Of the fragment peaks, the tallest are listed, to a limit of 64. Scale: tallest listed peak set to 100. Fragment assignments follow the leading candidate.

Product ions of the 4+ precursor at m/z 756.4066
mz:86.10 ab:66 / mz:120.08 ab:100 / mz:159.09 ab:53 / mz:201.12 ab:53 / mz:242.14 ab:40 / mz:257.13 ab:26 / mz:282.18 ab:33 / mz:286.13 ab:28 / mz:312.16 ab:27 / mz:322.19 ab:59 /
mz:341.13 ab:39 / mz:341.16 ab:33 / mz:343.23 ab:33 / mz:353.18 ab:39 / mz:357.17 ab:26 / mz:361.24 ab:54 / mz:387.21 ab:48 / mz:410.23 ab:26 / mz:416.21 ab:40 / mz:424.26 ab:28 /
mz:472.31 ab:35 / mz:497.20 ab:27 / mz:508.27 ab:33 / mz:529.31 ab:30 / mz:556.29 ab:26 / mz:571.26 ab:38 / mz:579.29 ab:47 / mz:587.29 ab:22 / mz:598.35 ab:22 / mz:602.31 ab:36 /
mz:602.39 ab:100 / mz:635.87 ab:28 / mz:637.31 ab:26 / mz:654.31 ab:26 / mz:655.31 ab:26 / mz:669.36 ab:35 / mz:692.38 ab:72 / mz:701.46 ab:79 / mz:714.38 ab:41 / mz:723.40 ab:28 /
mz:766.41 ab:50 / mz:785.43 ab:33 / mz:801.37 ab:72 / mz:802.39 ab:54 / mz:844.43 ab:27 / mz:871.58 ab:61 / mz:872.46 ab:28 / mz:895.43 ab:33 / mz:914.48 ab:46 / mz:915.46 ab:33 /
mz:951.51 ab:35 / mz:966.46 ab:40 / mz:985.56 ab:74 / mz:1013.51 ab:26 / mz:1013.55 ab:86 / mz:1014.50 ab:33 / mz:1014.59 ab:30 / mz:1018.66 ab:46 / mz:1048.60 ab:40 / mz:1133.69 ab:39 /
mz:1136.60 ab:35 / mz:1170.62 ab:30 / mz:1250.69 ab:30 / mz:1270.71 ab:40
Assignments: y3+ 361.24, y5+ 602.39, y6+ 701.46, y8+ 871.58, y13++ 723.40, b5+ 416.21, b8+ 785.43, b9+ 872.46, y3-H2O+ 343.23, b7-H2O+ 654.31, b7-NH3+ 655.31, imm. L/I 86.10
Best candidate: ASGSLQQLSLDSATFASPQDFGLVLQTLK (probable)
PTMs: none
Formula: C134H216N34O45
Mass error: +10.4 ppm
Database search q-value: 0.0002
From protein: Leucine-rich repeat-containing protein 41 (LRRC41, Q15345)
Residues: 612-640
Neutral mass: 3021.597 Da
Order not fixed by the main ion series: A1-L5, Q6-L8, L10-A16, S17-F21, G22-L23, L25-Q26, T27-K29

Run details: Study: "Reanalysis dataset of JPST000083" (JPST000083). The sample comes from Homo sapiens. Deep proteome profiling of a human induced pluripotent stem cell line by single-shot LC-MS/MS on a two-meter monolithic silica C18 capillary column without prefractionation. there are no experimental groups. The sample: strain: 414C2 induced pluripotent stem cell line; material: cells. Protease: trypsin. Acquisition was done on TripleTOF 5600.